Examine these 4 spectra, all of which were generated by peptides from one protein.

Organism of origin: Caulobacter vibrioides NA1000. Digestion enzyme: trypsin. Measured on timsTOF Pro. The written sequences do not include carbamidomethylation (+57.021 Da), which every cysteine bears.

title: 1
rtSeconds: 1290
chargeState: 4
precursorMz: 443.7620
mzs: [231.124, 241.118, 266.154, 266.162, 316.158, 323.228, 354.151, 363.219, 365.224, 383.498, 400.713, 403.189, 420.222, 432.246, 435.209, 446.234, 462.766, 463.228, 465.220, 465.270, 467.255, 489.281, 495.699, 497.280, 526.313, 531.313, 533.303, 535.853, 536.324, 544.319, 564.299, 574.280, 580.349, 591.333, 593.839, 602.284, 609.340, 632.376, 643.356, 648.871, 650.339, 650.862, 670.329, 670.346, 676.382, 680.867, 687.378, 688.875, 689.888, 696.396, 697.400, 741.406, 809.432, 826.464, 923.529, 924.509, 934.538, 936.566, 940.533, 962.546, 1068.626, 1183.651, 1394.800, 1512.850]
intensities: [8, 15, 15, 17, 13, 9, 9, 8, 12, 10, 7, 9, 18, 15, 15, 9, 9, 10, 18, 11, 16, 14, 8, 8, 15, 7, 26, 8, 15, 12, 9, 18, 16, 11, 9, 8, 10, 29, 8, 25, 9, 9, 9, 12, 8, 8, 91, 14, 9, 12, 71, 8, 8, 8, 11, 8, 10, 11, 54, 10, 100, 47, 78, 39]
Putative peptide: IKHPLDKPRPTGVTGR - 99%
Ions assigned:
1068.626	y(10)
687.378	y(7)
697.400	y(13)²⁺
940.533	y(9)
1183.651	y(11)
1512.850	y(14)-H2O
533.303	b(15)³⁺
648.871	y(12)²⁺
266.162	int KH
489.281	y(5)
316.158	y(3)-NH3
670.346	y(7)-NH3
465.270	y(13)³⁺
463.228	int HPLD
826.464	y(8)-NH3
497.280	int DKPR

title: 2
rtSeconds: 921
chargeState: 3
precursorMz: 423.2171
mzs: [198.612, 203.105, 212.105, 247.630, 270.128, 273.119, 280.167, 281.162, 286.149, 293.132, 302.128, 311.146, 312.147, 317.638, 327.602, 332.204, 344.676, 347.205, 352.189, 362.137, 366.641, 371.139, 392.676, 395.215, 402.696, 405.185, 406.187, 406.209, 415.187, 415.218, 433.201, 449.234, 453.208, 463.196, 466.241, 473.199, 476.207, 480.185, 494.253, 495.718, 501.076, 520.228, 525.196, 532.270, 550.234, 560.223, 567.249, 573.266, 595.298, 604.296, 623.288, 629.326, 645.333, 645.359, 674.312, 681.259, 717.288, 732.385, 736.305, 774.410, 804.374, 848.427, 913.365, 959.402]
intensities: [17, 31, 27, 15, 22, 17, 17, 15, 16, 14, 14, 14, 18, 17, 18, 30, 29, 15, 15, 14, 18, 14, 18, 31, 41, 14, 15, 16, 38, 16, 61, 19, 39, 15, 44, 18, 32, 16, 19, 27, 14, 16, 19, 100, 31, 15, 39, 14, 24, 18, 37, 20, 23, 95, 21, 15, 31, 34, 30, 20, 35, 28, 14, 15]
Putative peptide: REHAELVEER - 99%
Ions assigned:
532.270	y(4)
645.359	y(5)
433.201	y(3)
415.187	y(3)-H2O
623.288	b(5)
203.105	b(3)-H2O²⁺
395.215	a(3)
212.105	b(3)²⁺
774.410	y(6)
494.253	b(4)
312.147	b(5)²⁺
286.149	b(2)
247.630	b(4)²⁺
406.187	b(3)-NH3

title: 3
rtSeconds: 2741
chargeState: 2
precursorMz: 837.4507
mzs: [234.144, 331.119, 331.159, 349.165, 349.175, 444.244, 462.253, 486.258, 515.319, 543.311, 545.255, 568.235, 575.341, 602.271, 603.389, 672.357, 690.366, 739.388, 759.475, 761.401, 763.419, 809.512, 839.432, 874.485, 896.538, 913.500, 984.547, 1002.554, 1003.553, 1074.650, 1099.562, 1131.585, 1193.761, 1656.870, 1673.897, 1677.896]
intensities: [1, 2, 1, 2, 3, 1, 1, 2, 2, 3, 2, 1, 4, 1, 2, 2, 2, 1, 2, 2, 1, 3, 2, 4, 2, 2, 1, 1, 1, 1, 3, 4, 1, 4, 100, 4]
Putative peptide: KSDLVEQLADLIDSK - 99%
Ions assigned:
1673.897	prec
874.485	y(8)
1131.585	y(10)
575.341	y(5)
543.311	b(5)
349.175	y(3)
1099.562	b(10)
913.500	b(8)
690.366	y(6)
672.357	b(6)
761.401	y(7)
515.319	a(5)
444.244	b(4)
1003.553	y(9) M+1
331.159	b(3)
462.253	y(4)
1002.554	y(9)
234.144	y(2)
984.547	b(9)

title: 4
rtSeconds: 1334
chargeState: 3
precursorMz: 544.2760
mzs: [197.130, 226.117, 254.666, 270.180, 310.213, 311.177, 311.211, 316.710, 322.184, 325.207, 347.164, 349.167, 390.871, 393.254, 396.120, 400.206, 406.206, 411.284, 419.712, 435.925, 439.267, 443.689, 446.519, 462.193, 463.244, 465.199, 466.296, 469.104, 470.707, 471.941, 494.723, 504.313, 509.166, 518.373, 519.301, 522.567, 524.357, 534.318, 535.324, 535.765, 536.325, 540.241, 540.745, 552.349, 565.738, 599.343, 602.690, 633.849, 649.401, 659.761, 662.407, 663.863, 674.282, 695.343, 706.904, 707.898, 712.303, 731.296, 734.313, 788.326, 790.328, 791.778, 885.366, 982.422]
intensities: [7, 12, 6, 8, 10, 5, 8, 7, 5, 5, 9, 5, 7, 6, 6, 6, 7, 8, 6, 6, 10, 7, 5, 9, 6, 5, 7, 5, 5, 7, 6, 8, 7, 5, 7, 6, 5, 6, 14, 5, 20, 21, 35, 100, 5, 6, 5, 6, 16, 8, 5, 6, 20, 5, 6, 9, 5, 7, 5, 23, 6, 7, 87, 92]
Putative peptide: NKPVLPPPGGPDDGDR - 99%
Ions assigned:
552.349	b(5)
982.422	y(10)
885.366	y(9)
788.326	y(8)
540.241	y(11)²⁺
674.282	y(6)
649.401	b(6)
535.324	b(5)-NH3
226.117	b(2)-NH3
310.213	int PVL
439.267	b(4)
462.193	y(4)
347.164	y(3)
406.206	int PPPGG
731.296	y(7)
197.130	int PV
519.301	b(11)-NH3²⁺
325.207	b(6)²⁺
524.357	a(5)
322.184	b(3)-H2O

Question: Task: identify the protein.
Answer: DNA topoisomerase 4 subunit A (parC, O54478).

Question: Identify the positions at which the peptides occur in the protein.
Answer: NKPVLPPPGGPDDGDR (2-17), KSDLVEQLADLIDSK (280-294), REHAELVEER (450-459), IKHPLDKPRPTGVTGR (490-505).

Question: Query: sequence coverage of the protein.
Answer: That is 57 of 759 residues, so 8%.